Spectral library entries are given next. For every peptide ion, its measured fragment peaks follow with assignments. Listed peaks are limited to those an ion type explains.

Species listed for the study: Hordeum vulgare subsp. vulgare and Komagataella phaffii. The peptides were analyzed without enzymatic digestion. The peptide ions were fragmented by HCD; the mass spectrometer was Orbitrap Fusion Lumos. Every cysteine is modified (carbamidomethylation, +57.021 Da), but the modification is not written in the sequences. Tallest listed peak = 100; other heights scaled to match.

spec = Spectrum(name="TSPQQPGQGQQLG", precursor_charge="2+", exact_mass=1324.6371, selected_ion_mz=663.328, peak_list=[
    (101.071, 7, "Q immonium"),
    (161.092, 5, "a2+"),
    (189.087, 5, "b2+"),
    (189.124, 13, "y2+"),
    (268.130, 3, "b3-H2O+"),
    (283.141, 15, "int. QPG"),
    (299.173, 10, "y3-H2O+"),
    (314.147, 14, "int. QGQ"),
    (317.183, 5, "y3+"),
    (340.162, 8, "int. PGQG"),
    (354.179, 100, "int. PQQ"),
    (396.189, 4, "b4-H2O+"),
    (414.200, 12, "b4+"),
    (427.232, 7, "y4-H2O+"),
    (441.211, 5, "int. SPQQ"),
    (468.221, 29, "int. PGQGQ"),
    (524.248, 12, "b5-H2O+"),
    (525.237, 5, "b5-NH3+"),
    (542.259, 22, "b5+"),
    (596.281, 45, "int. PGQGQQ"),
    (636.312, 6, "int. PQQPGQ"),
    (767.370, 17, "y8-NH3+"),
    (784.397, 100, "y8+"),
    (824.391, 5, "b8+"),
    (1009.471, 6, "b10+"),
    (1137.530, 5, "b11+")
])
Est. probability: 0.99

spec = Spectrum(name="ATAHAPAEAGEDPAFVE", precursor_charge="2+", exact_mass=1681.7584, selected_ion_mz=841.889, peak_list=[
    (102.055, 7, "E immonium"),
    (110.071, 17, "H immonium"),
    (120.081, 50, "F immonium"),
    (141.102, 16, "int. AP-CO"),
    (148.060, 15, "y1+"),
    (155.082, 7, "b2-H2O+"),
    (169.097, 30, "int. AP"),
    (185.092, 10, "int. DP-CO"),
    (213.087, 8, "int. DP"),
    (226.119, 12, "b3-H2O+"),
    (244.130, 16, "b3+"),
    (247.130, 17, "y2+"),
    (284.125, 15, "int. DPA"),
    (302.098, 9, "int. GED"),
    (316.165, 18, "int. PAF"),
    (369.177, 7, "int. APAE"),
    (381.189, 18, "b4+"),
    (424.233, 11, "a5+"),
    (452.227, 43, "b5+"),
    (552.242, 14, "b12-H2O++"),
    (561.248, 15, "b12++"),
    (562.288, 8, "y5+"),
    (600.772, 9, "b13-H2O++"),
    (609.776, 22, "b13++"),
    (620.318, 8, "b7+"),
    (645.298, 13, "b14++"),
    (749.361, 24, "b8+"),
    (820.391, 24, "b9+"),
    (877.415, 11, "b10+"),
    (1006.463, 26, "b11+"),
    (1103.484, 17, "b12-H2O+"),
    (1121.489, 100, "b12+"),
    (1261.591, 10, "a14+"),
    (1289.580, 53, "b14+"),
    (1408.647, 8, "a15+"),
    (1436.642, 13, "b15+")
])
Est. probability: 0.99

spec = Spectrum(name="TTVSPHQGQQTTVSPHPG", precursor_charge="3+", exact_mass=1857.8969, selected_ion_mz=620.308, peak_list=[
    (101.071, 15, "Q immonium"),
    (110.071, 48, "H immonium"),
    (173.092, 63, "y2+"),
    (175.108, 100, "a2+"),
    (185.092, 70, "b2-H2O+"),
    (187.108, 16, "int. VS"),
    (203.103, 92, "b2+"),
    (207.124, 28, "int. PH-CO"),
    (235.119, 83, "int. PH"),
    (284.161, 48, "b3-H2O+"),
    (304.141, 17, "int. SPH-H2O"),
    (310.152, 28, "y3+"),
    (322.152, 33, "int. SPH"),
    (407.205, 41, "y4+"),
    (421.221, 23, "int. VSPH"),
    (494.237, 47, "y5+"),
    (593.303, 34, "y6+"),
    (623.316, 14, "b6+"),
    (678.325, 16, "y13-H2O++"),
    (678.825, 20, "y13-NH3++"),
    (687.334, 69, "y13++"),
    (694.352, 53, "y7+"),
    (735.861, 83, "y14++"),
    (770.368, 18, "y15-H2O++"),
    (779.375, 37, "y15++"),
    (779.878, 45, "y15++ iso1"),
    (795.400, 59, "y8+"),
    (820.397, 23, "y16-NH3++"),
    (828.910, 69, "y16++"),
    (879.434, 14, "y17++"),
    (906.435, 14, "y9-NH3+"),
    (936.455, 28, "b9+"),
    (1064.513, 23, "b10+"),
    (1108.537, 30, "y11+"),
    (1236.595, 27, "y12+")
])
Est. probability: 0.99